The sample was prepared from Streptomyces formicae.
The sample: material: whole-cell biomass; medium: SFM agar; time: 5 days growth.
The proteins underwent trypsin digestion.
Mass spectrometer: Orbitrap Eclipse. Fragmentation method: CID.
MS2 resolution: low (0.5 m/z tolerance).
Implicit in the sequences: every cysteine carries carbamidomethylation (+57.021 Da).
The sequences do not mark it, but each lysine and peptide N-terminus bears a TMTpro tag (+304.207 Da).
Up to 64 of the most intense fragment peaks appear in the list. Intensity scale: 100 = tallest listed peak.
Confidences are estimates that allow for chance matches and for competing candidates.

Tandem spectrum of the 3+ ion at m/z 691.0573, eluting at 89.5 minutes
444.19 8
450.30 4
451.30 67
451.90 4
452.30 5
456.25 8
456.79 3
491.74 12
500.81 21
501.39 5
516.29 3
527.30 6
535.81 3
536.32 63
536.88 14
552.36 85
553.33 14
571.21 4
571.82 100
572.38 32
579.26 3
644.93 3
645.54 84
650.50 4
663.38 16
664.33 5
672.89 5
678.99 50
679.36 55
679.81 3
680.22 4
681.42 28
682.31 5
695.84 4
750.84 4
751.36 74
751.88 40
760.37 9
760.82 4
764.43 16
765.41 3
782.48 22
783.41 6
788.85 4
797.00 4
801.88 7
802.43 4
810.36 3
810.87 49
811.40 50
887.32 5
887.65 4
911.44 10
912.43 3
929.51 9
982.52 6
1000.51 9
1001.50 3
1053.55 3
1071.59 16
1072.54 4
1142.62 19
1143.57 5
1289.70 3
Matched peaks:
y1	451.30
b7-H2O++	491.74
b7++ or y6++	500.81
y7++ or b8++	536.32
y2	552.36
y2 isotope	553.33
b9++	571.82
b10++	645.54
y3-H2O	663.38
y3	681.42
y3 isotope	682.31
b11++	695.84
b12-H2O++	751.36
b12++	760.37
y4-H2O	764.43
y4	782.48
y4 isotope	783.41
b13-H2O++	801.88
b13++	811.40
y5-H2O	911.44
y5-H2O isotope	912.43
y5	929.51
y6 or b7	1000.51
y7 or b8	1071.59
b9	1142.62
b9 isotope	1143.57
b10	1289.70
Peptide matches:
  ELGPDALAAFTETK | almost certain
Modified residues: only the fixed ones
Error: +0.3 ppm
Bond coverage: 5 of 13
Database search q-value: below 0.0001
Protein's organism: Streptomyces formicae
Observed mass: 2070.150 Da
Order taken from the database: E1-A9